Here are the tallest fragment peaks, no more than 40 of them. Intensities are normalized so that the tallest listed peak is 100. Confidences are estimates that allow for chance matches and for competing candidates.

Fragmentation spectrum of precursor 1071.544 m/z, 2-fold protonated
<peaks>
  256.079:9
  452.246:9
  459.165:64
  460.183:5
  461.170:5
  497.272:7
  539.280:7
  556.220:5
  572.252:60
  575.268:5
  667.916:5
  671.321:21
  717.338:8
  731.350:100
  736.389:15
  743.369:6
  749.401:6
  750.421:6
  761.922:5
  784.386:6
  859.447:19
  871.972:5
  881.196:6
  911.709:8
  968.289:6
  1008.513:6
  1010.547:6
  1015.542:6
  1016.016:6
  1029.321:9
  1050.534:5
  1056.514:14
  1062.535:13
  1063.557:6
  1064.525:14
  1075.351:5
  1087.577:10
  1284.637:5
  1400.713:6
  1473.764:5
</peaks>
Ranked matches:
#1 (ac)-AC(cam)QGLVASNLNLKPGEC(cam)LR: probable
Elemental formula: C89H152N28O29S2
Bonds covered: 6 of 18
Measured neutral mass: 2141.073 Da
Residues whose order the peaks leave open: A1-G4, A7-L10, N11-L12, P14-R19
Peak identities:
256.079	b2-H2O
459.165	b4
460.183	internal GEC(cam)L
572.252	b5
671.321	b6
731.350	y6
736.389	y13^2
859.447	y7
1056.514	b10
1062.535	parent-H2O^2

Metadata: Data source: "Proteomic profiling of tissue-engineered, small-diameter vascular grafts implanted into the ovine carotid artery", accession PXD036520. Organism of origin: Ovis aries. The protease here was trypsin. The mass spectrometer was timsTOF Pro.